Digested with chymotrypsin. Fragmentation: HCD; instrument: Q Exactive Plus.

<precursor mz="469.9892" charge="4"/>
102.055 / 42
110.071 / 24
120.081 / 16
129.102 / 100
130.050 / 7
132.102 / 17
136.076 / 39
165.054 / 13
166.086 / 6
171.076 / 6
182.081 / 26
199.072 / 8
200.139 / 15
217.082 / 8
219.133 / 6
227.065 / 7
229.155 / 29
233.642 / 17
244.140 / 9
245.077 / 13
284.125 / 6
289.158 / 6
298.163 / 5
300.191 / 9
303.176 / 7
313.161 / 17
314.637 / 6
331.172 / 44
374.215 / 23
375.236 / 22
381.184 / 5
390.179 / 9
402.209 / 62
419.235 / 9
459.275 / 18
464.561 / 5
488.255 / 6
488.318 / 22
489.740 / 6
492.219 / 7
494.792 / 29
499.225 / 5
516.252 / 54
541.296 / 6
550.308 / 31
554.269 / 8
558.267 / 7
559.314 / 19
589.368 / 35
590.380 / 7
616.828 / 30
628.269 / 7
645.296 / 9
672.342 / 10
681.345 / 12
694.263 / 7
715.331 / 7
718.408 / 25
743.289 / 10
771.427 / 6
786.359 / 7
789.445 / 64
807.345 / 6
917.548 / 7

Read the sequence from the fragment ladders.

The precursor, m/z 469.9892 with charge state 4+, has neutral mass 1875.928 Da.

Here is the y series, read from the C-terminus and starting from water plus a proton (19.018):
y1 132.102: +113.084 = L/I
y2 219.133: +87.031 = S
y3 375.236: +156.103 = R
y4 488.318: +113.082 = L/I
y5 589.368: +101.050 = T
y6 718.408: +129.040 = E
y7 789.445: +71.037 = A
y8 917.548: +128.103 = K
From the last y ion to the intact peptide (MH+): 959.39 = a gap (residues unknown)

b-ion series, N-terminus onward, starting at 1.007 (a proton):
b2 244.140: +243.133 = a gap, perhaps D + K, or R + S
b3 331.172: +87.032 = S
b4 402.209: +71.037 = A
b5 516.252: +114.043 = N
b6 645.296: +129.044 = E

Joining the ladders at b 645.296 and y 917.548: 315.10 = a gap (residues unknown)

Together the steps give (243.133 Da)SANE(315.10 Da)KAETLRSL, with each open stretch written as its mass. Mass does not tell L from I, so L stands for either.

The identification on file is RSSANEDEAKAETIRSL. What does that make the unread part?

RS weighs 243.133, for the gap of 243.133.
DEA weighs 315.107, for the gap of 315.10.
Peptide mass: 1875.929 Da (calculated).

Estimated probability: 99%
Annotated peaks: y1 = 132.102, y2 = 219.133, y3 = 375.236, y4 = 488.318, y5 = 589.368, y6 = 718.408, y7 = 789.445, y8 = 917.548, y8++ = 459.275, y9++ = 494.792, y10++ = 559.314, y11++ = 616.828, y12++ = 681.345, b2 = 244.140, b3 = 331.172, b4 = 402.209, b5 = 516.252, b6 = 645.296, y10-H2O++ = 550.308, y12-H2O++ = 672.342, b3-H2O = 313.161, b5-NH3 = 499.225, b6-NH3 = 628.269, b6-NH3++ = 314.637, b7-NH3 = 743.289, a3 = 303.176, a4 = 374.215, a5 = 488.255, int AK = 200.139, int ED-CO = 217.082, int ED-H2O = 227.065, int ED = 245.077, imm E = 102.055